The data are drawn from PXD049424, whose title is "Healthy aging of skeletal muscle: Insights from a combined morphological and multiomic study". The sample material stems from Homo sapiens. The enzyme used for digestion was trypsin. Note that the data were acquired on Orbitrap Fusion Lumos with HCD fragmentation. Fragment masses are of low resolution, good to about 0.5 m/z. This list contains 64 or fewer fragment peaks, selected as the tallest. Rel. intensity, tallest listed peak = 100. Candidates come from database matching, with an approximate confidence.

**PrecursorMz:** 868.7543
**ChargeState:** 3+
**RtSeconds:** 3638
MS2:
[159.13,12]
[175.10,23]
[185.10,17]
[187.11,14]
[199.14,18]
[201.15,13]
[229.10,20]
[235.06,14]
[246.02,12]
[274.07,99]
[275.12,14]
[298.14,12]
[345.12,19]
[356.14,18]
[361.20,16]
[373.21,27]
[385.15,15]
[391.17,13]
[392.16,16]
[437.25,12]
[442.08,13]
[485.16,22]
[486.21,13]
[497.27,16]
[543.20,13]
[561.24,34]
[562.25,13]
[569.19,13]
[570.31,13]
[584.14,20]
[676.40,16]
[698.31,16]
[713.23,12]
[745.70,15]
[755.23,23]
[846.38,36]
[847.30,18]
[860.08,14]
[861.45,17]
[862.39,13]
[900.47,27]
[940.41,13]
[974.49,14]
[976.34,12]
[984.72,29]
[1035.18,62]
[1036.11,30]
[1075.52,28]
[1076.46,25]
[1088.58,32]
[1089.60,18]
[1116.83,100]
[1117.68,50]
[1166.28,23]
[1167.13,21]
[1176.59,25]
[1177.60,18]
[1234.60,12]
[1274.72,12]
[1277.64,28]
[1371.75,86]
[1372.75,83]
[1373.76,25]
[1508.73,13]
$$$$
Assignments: 175.10 y1 +R, 361.20 y2 +W, 900.47 y7, 1088.58 y9 +TS, 1274.72 y11 +SV, 1371.75 y12 +P, 1508.73 y13 +H, 755.23 y13 2+, 984.72 y17 2+, 1035.18 y18 2+ +T, 1116.83 y19 2+ +Y, 1166.28 y20 2+ +V, 274.07 b3 +SGE, 373.21 b4 +V, 860.08 y15-H2O 2+, 345.12 a4, 246.02 a3 or y3 2+, 159.13 imm W, 1089.60 y9 13C, 1372.75 y12 13C
Candidates:
1. SGEVYTCQVEHPSVTSPLTVEWR [high]
PTMs: none | Chemical formula: C114H174N30O38S | Backbone bonds with an ion: 11 of 22 | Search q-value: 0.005 | Precursor neutral mass: 2603.241 Da | Residues whose order the peaks leave open: S1-E3, C7-E10, S13-V14, T15-S16, P17-E21